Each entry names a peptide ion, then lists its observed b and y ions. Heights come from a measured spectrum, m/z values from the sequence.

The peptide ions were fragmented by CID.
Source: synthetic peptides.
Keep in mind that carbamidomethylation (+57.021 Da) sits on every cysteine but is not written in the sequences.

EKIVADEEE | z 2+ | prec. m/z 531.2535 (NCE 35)
277.10,"15.1" [y2]
328.68,"1.4" [b6^2]
371.23,"21.9" [b3]
393.21,"2.7" [b7^2]
406.15,"17.8" [y3]
457.73,"38.4" [b8^2]
466.73,"9.6" [y8^2]
470.30,"39.7" [b4]
521.17,"49.3" [y4]
541.33,"61.6" [b5]
592.21,"24.7" [y5]
656.36,"34.3" [b6]
691.28,"74.0" [y6]
785.40,"63.0" [b7]
914.45,"100.0" [b8]

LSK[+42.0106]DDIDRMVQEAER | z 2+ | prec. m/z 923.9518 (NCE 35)
304.16,"1.0" [y2]
371.23,"2.0" [b3]
375.20,"13.0" [y3]
415.20,"1.0" [b7^2]
486.26,"5.0" [b4]
493.25,"2.0" [b8^2]
504.24,"6.0" [y4]
509.76,"56.0" [y8^2]
558.77,"2.0" [b9^2]
567.27,"7.0" [y9^2]
601.28,"5.0" [b5]
608.31,"1.0" [b10^2]
623.81,"84.0" [y10^2]
632.30,"11.0" [y5]
672.33,"8.0" [b11^2]
681.33,"100.0" [y11^2]
714.37,"4.0" [b6]
731.37,"17.0" [y6]
736.86,"4.0" [b12^2]
738.84,"12.0" [y12^2]
772.37,"2.0" [b13^2]
823.89,"13.0" [y13^2]
829.39,"11.0" [b7]
836.90,"4.0" [b14^2]
862.41,"28.0" [y7]
867.41,"14.0" [y14^2]
985.49,"9.0" [b8]
1018.51,"32.0" [y8]
1116.54,"17.0" [b9]
1215.60,"20.0" [b10]
1246.62,"5.0" [y10]
1343.66,"12.0" [b11]
1472.70,"29.0" [b12]
1543.74,"9.0" [b13]
1672.78,"24.0" [b14]

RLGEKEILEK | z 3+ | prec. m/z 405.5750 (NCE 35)
147.11,"22.0" [y1]
195.12,"7.0" [y3^2]
251.67,"1.0" [y4^2]
270.19,"13.0" [b2]
276.16,"16.0" [y2]
292.68,"5.0" [b5^2]
316.19,"4.0" [y5^2]
327.21,"17.0" [b3]
357.20,"33.0" [b6^2]
380.23,"19.0" [y6^2]
389.24,"33.0" [y3]
413.74,"14.0" [b7^2]
456.26,"100.0" [b4]
470.28,"16.0" [b8^2]
473.27,"11.0" [y8^2]
502.32,"50.0" [y4]
529.81,"2.0" [y9^2]
534.81,"27.0" [b9^2]
584.35,"39.0" [b5]
631.37,"40.0" [y5]
713.39,"8.0" [b6]
759.46,"2.0" [y6]
826.48,"5.0" [b7]

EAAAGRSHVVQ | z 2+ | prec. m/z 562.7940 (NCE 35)
201.09,"2.0" [b2]
246.14,"17.0" [y2]
272.12,"2.0" [b3]
343.16,"1.0" [b4]
345.21,"1.0" [y3]
390.69,"11.0" [b8^2]
391.72,"3.0" [y7^2]
400.18,"1.0" [b5]
427.24,"10.0" [y8^2]
440.23,"57.0" [b9^2]
462.75,"16.0" [y9^2]
482.27,"9.0" [y4]
489.76,"100.0" [b10^2]
498.27,"13.0" [y10^2]
556.28,"16.0" [b6]
569.30,"4.0" [y5]
643.32,"4.0" [b7]
725.41,"2.0" [y6]
780.37,"13.0" [b8]
782.43,"11.0" [y7]
853.46,"5.0" [y8]
879.44,"39.0" [b9]
924.50,"5.0" [y9]
978.51,"20.0" [b10]

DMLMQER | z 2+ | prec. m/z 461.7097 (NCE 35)
175.12,"4.0" [y1]
247.07,"50.0" [b2]
304.16,"11.0" [y2]
338.68,"14.0" [y5^2]
360.16,"42.0" [b3]
404.20,"9.0" [y6^2]
432.22,"35.0" [y3]
491.20,"14.0" [b4]
563.26,"78.0" [y4]
619.26,"5.0" [b5]
676.34,"100.0" [y5]
748.30,"5.0" [b6]

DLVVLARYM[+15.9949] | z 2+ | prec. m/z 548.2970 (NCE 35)
166.05,"4.0" [y1]
229.12,"33.0" [b2]
328.19,"49.0" [b3]
329.12,"33.0" [y2]
384.71,"1.0" [y6^2]
427.26,"39.0" [b4]
434.24,"21.0" [y7^2]
465.77,"2.0" [b8^2]
485.22,"32.0" [y3]
490.78,"3.0" [y8^2]
540.34,"32.0" [b5]
556.25,"65.0" [y4]
611.38,"22.0" [b6]
669.34,"72.0" [y5]
767.48,"36.0" [b7]
768.41,"100.0" [y6]
867.48,"21.0" [y7]
930.54,"17.0" [b8]

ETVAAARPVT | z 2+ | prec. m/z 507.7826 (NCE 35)
231.10,"3.0" [b2]
330.17,"5.0" [b3]
343.20,"2.0" [y7^2]
392.74,"8.0" [y8^2]
401.20,"10.0" [b4]
443.26,"2.0" [y9^2]
472.29,"98.0" [y4]
543.32,"100.0" [y5]
614.36,"47.0" [y6]
685.40,"34.0" [y7]
784.47,"10.0" [y8]

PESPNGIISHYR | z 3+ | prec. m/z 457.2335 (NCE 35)
175.12,"2.9" [y1]
227.10,"19.1" [b2]
238.12,"5.9" [y3^2]
281.64,"8.8" [y4^2]
314.13,"7.4" [b3]
338.18,"29.4" [y2]
394.72,"4.4" [y6^2]
411.19,"2.9" [b4]
423.24,"2.9" [y7^2]
475.24,"13.2" [y3]
480.26,"10.3" [y8^2]
516.76,"4.4" [b10^2]
525.23,"2.9" [b5]
528.78,"20.6" [y9^2]
562.27,"48.5" [y4]
572.30,"100.0" [y10^2]
582.25,"26.5" [b6]
598.29,"2.9" [b11^2]
636.82,"23.5" [y11^2]
675.36,"39.7" [y5]
695.34,"22.1" [b7]
808.42,"1.5" [b8]

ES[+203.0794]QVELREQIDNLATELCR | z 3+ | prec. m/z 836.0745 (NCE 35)
335.15,"14.0" [y2]
375.18,"2.0" [y6^2]
448.23,"23.0" [y3]
488.75,"2.0" [y8^2]
546.26,"1.0" [y9^2]
548.22,"2.0" [b3]
577.28,"33.0" [y4]
602.80,"3.0" [y10^2]
647.29,"2.0" [b4]
651.81,"3.0" [b9^2]
666.83,"2.0" [y11^2]
678.32,"75.0" [y5]
708.35,"3.0" [b10^2]
731.35,"3.0" [y12^2]
749.36,"100.0" [y6]
765.87,"5.0" [b11^2]
776.33,"2.0" [b5]
809.40,"24.0" [y13^2]
822.89,"3.0" [b12^2]
862.45,"13.0" [y7]
865.95,"22.0" [y14^2]
879.43,"26.0" [b13^2]
889.41,"1.0" [b6]
914.95,"3.0" [b14^2]
930.47,"42.0" [y15^2]
976.49,"38.0" [y8]
980.00,"8.0" [y16^2]
1029.99,"4.0" [b16^2]
1044.03,"13.0" [y17^2]
1045.52,"8.0" [b7]
1086.54,"3.0" [b17^2]
1091.52,"24.0" [y9]
1174.56,"1.0" [b8]
1189.09,"1.0" [y18^2]
1204.60,"6.0" [y10]
1302.62,"2.0" [b9]
1332.66,"2.0" [y11]